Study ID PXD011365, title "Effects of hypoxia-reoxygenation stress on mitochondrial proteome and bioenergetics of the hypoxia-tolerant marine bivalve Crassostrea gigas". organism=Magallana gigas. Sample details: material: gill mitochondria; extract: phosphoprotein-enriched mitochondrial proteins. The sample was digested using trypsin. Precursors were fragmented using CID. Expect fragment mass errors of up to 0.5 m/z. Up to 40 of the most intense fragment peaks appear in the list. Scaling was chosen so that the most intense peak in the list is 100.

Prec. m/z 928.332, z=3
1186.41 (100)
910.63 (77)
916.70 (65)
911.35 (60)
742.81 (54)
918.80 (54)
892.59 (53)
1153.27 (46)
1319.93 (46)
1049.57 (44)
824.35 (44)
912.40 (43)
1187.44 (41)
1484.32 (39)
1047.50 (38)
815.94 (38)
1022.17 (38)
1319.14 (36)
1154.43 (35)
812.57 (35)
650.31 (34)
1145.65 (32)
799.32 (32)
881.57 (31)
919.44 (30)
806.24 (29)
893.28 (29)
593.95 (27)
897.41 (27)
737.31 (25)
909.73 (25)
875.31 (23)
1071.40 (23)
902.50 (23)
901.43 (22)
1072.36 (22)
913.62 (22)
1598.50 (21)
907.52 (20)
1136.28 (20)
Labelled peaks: 593.95 -> y10²⁺ | 650.31 -> y5 | 737.31 -> y6 | 742.81 -> b13²⁺ | 799.32 -> b14²⁺ | 806.24 -> y7-H2O | 815.94 -> y14²⁺ | 824.35 -> y7 | 881.57 -> y15²⁺ | 893.28 -> y8-H2O | 911.35 -> y8 | 912.40 -> y8+i | 1022.17 -> b9 | 1047.50 -> y18²⁺ | 1071.40 -> y9 | 1136.28 -> b10-NH3 | 1153.27 -> b10 | 1186.41 -> y10 | 1187.44 -> y10+i | 1319.14 -> b23²⁺ | 1484.32 -> b13
Top hit: C(+57.02)DGQNDC(+57.02)GDMSDEIDC(+57.02)SSSC(+71.04)SELK, low
Neutral mass: 2781.974 Da